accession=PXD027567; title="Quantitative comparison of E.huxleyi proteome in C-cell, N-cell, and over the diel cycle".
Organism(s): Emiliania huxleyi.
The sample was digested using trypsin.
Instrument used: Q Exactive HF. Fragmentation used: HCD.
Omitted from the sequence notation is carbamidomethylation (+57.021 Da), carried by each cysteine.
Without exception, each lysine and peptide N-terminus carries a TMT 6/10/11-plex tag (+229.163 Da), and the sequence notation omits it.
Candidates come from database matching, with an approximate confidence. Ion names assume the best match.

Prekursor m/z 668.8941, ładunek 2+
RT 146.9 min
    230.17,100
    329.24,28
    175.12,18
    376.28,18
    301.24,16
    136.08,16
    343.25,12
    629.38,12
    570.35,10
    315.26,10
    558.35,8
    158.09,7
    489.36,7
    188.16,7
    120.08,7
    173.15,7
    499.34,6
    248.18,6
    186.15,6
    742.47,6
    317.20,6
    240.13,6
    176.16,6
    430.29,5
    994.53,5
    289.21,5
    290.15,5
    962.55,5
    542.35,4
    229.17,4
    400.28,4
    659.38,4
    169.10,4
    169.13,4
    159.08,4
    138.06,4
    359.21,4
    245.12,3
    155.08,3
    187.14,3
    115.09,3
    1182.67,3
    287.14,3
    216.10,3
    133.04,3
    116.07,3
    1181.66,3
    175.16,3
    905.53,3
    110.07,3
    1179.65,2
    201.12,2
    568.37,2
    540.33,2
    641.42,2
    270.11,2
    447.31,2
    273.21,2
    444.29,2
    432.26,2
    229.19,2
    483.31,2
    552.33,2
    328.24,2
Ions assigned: 230.17 -> whole tag; 175.12 -> y1; 136.08 -> immonium Y; 343.25 -> b1; 629.38 -> b4; 315.26 -> a1; 558.35 -> b3; 158.09 -> y1-NH3; 742.47 -> b5; 430.29 -> b2; 994.53 -> y9; 962.55 -> b7; 245.12 -> y2-NH3; 287.14 -> internal-SQA; 905.53 -> b6; 540.33 -> b3-H2O; 432.26 -> y4
Suggested sequence: LSQALYGLSR
Certainty: near certain
Theoretical neutral mass: 1335.7713 Da
Mass error: +1.7 ppm
Explained intensity: 48%
Bonds covered: 8 of 9
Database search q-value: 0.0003
From protein: Large ribosomal subunit protein uL6c (rpl6, Q4G353)
Protein positions: 62-71
Organism: Emiliania huxleyi
Observed mass: 1335.774 Da
Stretches of unproven order: L8-S9